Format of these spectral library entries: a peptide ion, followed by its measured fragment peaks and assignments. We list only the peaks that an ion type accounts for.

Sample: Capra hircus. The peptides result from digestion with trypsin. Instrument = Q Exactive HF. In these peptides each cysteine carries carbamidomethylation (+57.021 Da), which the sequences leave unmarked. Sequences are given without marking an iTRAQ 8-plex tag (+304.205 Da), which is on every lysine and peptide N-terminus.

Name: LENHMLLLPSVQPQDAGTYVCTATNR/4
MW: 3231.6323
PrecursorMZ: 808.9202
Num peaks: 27
101.071 60 immonium Q
104.053 25 immonium M
110.071 70 immonium H
136.076 68 immonium Y
175.119 46 y1
244.094 17 DAG internal
266.150 33 PSV-H2O internal
284.160 19 PSV internal
341.146 100 PQD internal
418.295 28 b1
461.247 17 y4
465.243 17 b5 2+
513.273 23 b6-NH3 2+
521.779 19 b6 2+
547.338 31 b2
562.295 26 y5
569.816 13 b7-NH3 2+
578.323 22 b7 2+
718.395 22 b10-NH3 2+
722.323 88 y6
821.393 59 y7
984.450 42 y8
1085.500 17 y9
1142.530 55 y10
1213.559 32 y11
1328.593 45 y12
1553.713 21 y14
Reliability: 0.90

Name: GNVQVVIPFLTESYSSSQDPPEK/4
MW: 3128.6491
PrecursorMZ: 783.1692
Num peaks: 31
101.071 10 immonium Q
136.076 11 immonium Y
199.108 3 PE-CO internal
215.140 4 LT internal
216.098 3 SQ internal
217.134 25 PF-CO internal
223.107 5 SY-CO internal
227.102 3 PE internal
228.134 4 VQ internal
231.097 4 TE internal
244.093 5 QD internal
245.129 35 PF internal
251.102 3 SY internal
305.209 6 intact tag
331.125 5 SQD internal
339.209 25 y3 2+
358.213 15 IPF internal
362.230 5 b1
387.735 56 y4 2+
451.321 22 y1
476.273 35 b2
547.349 6 a3
562.350 4 y2-H2O
575.342 27 b3
580.360 11 y2
677.410 36 y3
703.400 77 b4
774.463 100 y4
802.469 63 b5
901.537 50 b6
1014.621 25 b7
Reliability: 0.99

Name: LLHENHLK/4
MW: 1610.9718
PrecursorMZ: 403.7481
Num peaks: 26
110.071 100 immonium H
223.156 3 LH-CO internal
224.115 3 NH-CO internal
239.113 3 HE-CO internal
249.098 2 HE-H2O internal
251.151 7 LH internal
252.109 3 NH internal
267.109 6 HE internal
334.721 8 b3 2+
351.231 3 y3 2+
363.141 9 HEN-H2O internal
380.191 2 LHE internal
381.151 7 HEN internal
390.297 5 a1
399.243 6 b4 2+
418.292 34 b1
451.314 24 y1
456.265 9 b5 2+
464.267 2 y5-NH3 2+
503.381 2 a2
518.208 3 HENH internal
531.377 16 b2
564.398 8 y2
668.435 2 b3
798.482 2 y4-NH3
911.522 4 b5
Reliability: 0.99

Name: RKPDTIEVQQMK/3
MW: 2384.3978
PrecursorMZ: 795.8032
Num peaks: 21
101.071 20 immonium Q
104.053 8 immonium M
305.208 23 intact tag
451.313 62 y1
461.309 16 b1
544.833 22 b4-NH3 2+
553.345 100 b4 2+
582.357 28 y2
594.866 18 b5-H2O 2+
603.869 21 b5 2+
660.414 14 b6 2+
693.383 9 y3-NH3
710.414 13 y3
716.419 19 b7-NH3 2+
724.934 89 b7 2+
774.460 27 b8 2+
838.490 40 b9 2+
902.521 17 b10 2+
937.533 9 y5
1105.682 23 b4
1448.851 10 b7
Reliability: 0.99

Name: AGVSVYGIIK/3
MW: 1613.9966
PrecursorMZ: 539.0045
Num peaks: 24
136.076 100 immonium Y
221.091 6 YG internal
282.704 3 y2 2+
305.210 9 intact tag
334.175 2 YGI internal
376.246 29 b1
433.267 33 b2
451.315 68 y1
504.342 13 a3
532.336 31 b3
564.398 42 y2
591.377 5 a4
601.358 52 b4-H2O
619.368 55 b4
677.482 4 y3
690.443 12 a5
700.428 18 b5-H2O
718.437 28 b5
734.507 14 y4
853.507 3 a6
881.497 9 b6
897.567 4 y5
920.513 2 b7-H2O
938.523 26 b7
Reliability: 0.99

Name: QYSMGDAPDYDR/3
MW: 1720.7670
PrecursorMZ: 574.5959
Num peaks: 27
101.071 10 immonium Q
104.053 44 immonium M
112.087 8 immonium R-NH3
136.076 83 immonium Y
158.093 10 y1-NH3
175.119 80 y1
185.093 6 PD-CO internal
213.087 20 PD internal
233.093 6 YS-H2O internal
251.102 11 YS internal
273.119 9 y2-NH3
304.097 8 MGD internal
333.146 14 y5 2+
405.273 12 a1
433.268 100 b1
453.209 53 y3
491.178 9 PDYD internal
551.210 7 y4-NH3
568.237 27 y4
568.338 11 a2
596.331 26 b2
648.255 9 y5-NH3
665.276 39 y5
683.364 18 b3
736.326 37 y6
908.375 17 y8
986.464 7 b6
Reliability: 0.99